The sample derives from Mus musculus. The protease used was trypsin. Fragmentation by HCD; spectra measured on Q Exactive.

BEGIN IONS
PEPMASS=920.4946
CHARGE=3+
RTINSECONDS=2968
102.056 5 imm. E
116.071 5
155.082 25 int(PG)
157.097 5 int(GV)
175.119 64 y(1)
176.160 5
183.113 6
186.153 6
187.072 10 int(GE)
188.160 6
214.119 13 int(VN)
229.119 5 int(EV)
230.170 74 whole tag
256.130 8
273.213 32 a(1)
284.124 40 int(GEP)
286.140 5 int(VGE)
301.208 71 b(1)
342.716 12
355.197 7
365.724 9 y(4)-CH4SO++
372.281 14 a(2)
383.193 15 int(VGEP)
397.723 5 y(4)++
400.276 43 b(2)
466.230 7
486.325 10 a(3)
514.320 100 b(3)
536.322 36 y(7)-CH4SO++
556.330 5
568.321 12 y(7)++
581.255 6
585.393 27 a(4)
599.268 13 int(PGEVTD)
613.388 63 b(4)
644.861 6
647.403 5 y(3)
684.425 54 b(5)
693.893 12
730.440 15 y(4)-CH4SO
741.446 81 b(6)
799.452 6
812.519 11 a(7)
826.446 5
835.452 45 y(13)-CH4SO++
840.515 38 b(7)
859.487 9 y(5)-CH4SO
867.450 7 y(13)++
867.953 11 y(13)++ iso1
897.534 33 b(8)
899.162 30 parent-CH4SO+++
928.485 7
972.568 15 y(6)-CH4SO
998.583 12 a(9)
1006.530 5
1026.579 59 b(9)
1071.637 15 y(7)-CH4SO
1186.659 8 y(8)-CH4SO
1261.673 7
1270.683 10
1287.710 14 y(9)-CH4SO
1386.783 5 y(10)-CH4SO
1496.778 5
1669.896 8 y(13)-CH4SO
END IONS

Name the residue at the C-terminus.
It is arginine (R).

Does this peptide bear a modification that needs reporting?
The answer is yes: a TMT 6/10/11-plex tag on the N-terminus, oxidation on M19 and a TMT 6/10/11-plex tag on K20.

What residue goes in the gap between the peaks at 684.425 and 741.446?
Taking the difference yields 57.021, in agreement with glycine (G), residue mass 57.021.

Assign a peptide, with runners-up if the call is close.
[TMT6plex]-AVNVAGVGEPGEVTDVIEM[Oxidation]K[TMT6plex]DR
Estimated probability: 99%
Runners-up: none in contention

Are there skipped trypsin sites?
1 altogether: after K20.

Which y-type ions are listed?
y1, y3, y4, y7 and y13.

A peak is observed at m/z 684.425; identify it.
mz=684.425; ion=b(5); description=the first 5 residues (AVNVA), charge 1+